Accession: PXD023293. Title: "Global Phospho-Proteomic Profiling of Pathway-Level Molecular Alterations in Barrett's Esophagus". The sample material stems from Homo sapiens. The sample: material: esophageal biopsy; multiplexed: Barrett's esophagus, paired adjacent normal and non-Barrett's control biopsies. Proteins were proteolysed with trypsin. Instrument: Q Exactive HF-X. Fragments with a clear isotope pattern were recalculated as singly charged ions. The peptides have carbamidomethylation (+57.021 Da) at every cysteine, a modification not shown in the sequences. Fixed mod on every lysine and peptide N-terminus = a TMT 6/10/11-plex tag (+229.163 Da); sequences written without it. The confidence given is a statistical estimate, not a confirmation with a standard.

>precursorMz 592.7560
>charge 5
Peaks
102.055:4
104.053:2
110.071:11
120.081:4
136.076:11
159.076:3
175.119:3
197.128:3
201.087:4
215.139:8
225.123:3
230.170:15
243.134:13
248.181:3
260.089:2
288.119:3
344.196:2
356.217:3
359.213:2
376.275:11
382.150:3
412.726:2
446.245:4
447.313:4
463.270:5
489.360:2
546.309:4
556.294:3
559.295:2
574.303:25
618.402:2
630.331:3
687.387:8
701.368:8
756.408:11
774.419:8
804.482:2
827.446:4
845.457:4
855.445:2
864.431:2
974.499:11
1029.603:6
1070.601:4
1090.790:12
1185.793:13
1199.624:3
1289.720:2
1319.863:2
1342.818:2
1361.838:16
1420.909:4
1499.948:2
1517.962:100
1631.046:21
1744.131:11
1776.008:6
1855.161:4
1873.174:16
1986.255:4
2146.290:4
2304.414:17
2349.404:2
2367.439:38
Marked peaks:
y1: 376.275
y3: 1090.790
y5: 1319.863
y6: 1420.909
y7: 1517.962
y8: 1631.046
y9: 1744.131
y10: 1873.174
y11: 1986.255
b1: 359.213
b2: 446.245
b3: 574.303
b4: 687.387
b5: 774.419
b6: 845.457
b7: 974.499
y7-H2O: 1499.948
y10-H2O: 1855.161
b3-H2O: 556.294
b5-H2O: 756.408
b6-H2O: 827.446
a3: 546.309
internal-SA: 159.076
internal-AE: 201.087
internal-EI-CO: 215.139
internal-EI-H2O: 225.123
internal-EI: 243.134
internal-SAE: 288.119
internal-IEL: 356.217
immonium E: 102.055
cleaved tag: 230.170
Suggested sequence: ESQISAEIELLPTNDKKK
Reliability: confident, 99%
PTMs: only the fixed ones
Theoretical neutral mass: 2958.7413 Da
Precursor mass error: +0.8 ppm
Intensity explained: 63%
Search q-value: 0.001
Taxon: Homo sapiens
Observed mass: 2958.744 Da
Order not fixed by the main ion series: N14-D15